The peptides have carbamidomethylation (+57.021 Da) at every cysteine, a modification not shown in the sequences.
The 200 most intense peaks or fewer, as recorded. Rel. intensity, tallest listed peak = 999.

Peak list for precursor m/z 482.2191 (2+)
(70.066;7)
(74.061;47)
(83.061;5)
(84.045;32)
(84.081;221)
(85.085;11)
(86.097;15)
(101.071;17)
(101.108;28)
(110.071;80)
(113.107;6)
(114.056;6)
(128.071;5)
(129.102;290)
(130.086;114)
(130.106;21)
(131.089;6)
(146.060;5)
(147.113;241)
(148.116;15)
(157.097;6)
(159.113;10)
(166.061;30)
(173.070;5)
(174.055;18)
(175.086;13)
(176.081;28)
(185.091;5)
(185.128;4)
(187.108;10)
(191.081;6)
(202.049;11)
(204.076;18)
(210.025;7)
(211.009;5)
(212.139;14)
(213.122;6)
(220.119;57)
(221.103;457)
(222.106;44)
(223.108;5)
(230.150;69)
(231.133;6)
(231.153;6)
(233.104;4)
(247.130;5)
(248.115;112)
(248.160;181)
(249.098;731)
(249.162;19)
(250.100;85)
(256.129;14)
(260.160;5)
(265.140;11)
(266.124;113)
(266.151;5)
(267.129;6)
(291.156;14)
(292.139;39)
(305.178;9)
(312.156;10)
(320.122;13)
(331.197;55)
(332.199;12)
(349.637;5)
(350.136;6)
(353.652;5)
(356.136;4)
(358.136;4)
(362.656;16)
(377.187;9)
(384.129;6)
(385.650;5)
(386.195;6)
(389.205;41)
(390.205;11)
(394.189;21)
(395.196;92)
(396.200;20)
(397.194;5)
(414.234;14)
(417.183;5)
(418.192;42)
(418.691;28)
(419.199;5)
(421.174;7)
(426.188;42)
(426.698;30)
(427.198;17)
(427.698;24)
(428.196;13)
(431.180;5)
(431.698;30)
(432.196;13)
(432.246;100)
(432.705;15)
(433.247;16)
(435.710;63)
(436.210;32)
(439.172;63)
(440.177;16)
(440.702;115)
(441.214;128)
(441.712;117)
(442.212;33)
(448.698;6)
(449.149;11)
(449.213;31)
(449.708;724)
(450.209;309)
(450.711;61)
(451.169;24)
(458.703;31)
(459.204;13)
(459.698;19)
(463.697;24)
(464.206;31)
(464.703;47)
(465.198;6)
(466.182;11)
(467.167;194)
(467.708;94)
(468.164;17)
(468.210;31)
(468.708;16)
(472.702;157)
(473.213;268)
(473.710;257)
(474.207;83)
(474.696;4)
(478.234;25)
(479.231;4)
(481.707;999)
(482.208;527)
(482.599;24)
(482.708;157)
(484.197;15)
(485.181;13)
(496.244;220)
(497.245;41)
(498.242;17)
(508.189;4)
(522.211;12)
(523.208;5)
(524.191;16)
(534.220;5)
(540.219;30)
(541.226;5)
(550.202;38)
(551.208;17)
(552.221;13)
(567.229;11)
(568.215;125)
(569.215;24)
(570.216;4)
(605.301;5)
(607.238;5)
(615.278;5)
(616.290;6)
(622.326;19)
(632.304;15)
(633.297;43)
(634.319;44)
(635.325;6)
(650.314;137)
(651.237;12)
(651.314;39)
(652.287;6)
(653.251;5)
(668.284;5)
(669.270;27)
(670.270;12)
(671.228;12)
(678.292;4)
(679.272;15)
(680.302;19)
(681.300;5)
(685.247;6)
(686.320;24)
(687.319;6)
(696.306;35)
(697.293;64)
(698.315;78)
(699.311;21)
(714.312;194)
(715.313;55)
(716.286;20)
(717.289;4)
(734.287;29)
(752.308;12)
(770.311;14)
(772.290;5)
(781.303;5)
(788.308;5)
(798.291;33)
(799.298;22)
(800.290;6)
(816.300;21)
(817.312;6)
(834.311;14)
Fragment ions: b2-NH3 (249.098); y1-H2O (129.102); precursor-H2O^2 (473.213); precursor-H2O^2+i (473.710); y1 (147.113); immonium K-NH3 (84.081); y4 (496.244); y2 (248.160); y1-NH3 (130.086); b2 (266.124); b2-H2O (248.115); y4-CH4SO (432.246); y3 (395.196); b2-NH3+i (250.100); immonium H (110.071); y5 (698.315); y2-H2O (230.150); y3-CH4SO (331.197); immonium T (74.061); y5-CH4SO (634.319); y6^2 (418.192); y4+i (497.245); immonium Q-NH3 (84.045); immonium K (101.108); y6^2+i (418.691); y4-H2O (478.234); b3-NH3 (451.169); y1-H2O+i (130.106); y3+i (396.200); b5 (716.286); y5-H2O (680.302); y2+i (249.162); a1 (101.071); y4-CH4SO+i (433.247); y1+i (148.116); b4-NH3 (552.221); y3-CH4SO+i (332.199); immonium K-NH3+i (85.085); y3-H2O (377.187); y1-NH3+i (131.089); y5-CH4SO+i (635.325); b2+i (267.129); y6-CH4SO^2 (386.195); internal TM(+15.99)T (350.136); y2-H2O+i (231.153); b5-CH4SO (652.287); y2-NH3 (231.133); b5-H2O^2 (349.637); y5-H2O+i (681.300); b5+i (717.289)
Best match: QHW(+15.99)TM(+15.99)TK 0.90
Formula: C41H62N12O13S
Explained intensity: 36%
Cleavages seen: 6 of 6
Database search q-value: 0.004
Organism: Homo sapiens
Neutral mass: 962.424 Da
Order not shown by the fragments: none

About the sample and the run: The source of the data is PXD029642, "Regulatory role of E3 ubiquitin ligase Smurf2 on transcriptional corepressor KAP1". This sample is of Homo sapiens origin. HEK293T cells co-transfected (PEI); NP-40 lysis; anti-FLAG (or anti-MYC) immunoprecipitation; urea elution; LC-MS/MS on Q Exactive; Proteome Discoverer searches including GlyGly (ubiquitin remnant) and phospho modifications. Experimental condition: strain: HEK293T; material: cells; genotype: FLAG-KAP1 overexpression. Cleavage enzyme: trypsin. Mass spectrometer: Q Exactive. Fragmentation method: HCD.